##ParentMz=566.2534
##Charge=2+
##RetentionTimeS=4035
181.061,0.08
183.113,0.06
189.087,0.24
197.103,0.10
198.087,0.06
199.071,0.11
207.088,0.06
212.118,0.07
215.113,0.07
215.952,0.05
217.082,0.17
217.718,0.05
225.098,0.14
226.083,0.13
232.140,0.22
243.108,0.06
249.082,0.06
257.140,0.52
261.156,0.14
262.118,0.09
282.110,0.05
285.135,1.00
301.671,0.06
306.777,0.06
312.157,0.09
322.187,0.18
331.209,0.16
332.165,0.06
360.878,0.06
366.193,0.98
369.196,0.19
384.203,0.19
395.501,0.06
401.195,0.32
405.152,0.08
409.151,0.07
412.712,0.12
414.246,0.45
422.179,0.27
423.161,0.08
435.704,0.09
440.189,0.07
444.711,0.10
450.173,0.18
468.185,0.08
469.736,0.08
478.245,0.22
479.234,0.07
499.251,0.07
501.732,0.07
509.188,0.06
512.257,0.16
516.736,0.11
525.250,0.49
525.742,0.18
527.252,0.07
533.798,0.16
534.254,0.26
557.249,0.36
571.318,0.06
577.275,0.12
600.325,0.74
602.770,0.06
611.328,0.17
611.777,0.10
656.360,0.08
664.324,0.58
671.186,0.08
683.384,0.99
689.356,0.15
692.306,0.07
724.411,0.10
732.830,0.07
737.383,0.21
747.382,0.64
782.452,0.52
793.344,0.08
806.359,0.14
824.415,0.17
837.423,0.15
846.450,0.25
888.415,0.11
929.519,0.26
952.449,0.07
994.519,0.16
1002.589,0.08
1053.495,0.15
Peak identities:
| m/z | ion |
|---|---|
| 232.14 | y2 +GR |
| 331.21 | y3 +V |
| 478.25 | y4 +M[Oxidation] |
| 664.32 | y5 +W |
| 401.20 | y6(2+) +H |
| 888.42 | y7 +S |
| 444.71 | y7(2+) |
| 501.73 | y8(2+) +N |
| 468.19 | b4 |
| 215.11 | y2-17 |
| 414.25 | y4-64 |
| 600.33 | y5-64 |
| 737.38 | y6-64 |
| 369.20 | y6-64(2+) |
| 824.42 | y7-64 |
| 412.71 | y7-64(2+) |
| 435.70 | y7-18(2+) |
| 469.74 | y8-64(2+) |
| 226.08 | b2-18 |
| 450.17 | b4-18 |
| 440.19 | a4 |
| 534.25 | p-64(2+) |
| 557.25 | p-18(2+) |
Leading candidate: ENSHWM[Oxidation]VGR
P(correct): 99%
Chemical formula: C47H70N16O15S | Intensity explained: 31% | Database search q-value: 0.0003 | Protein: Uncharacterized protein (CT1804, Q8KBI3) | Taxon: Chlorobaculum tepidum | Neutral mass: 1130.492 Da | Specificity: one end was not made by the enzyme

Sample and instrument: The biological source of the sample is Chlorobaculum tepidum TLS. Sample conditions: material: whole cell lysate; time: 40 hours post incubation. Enzyme: trypsin. The spectra were recorded with HCD fragmentation.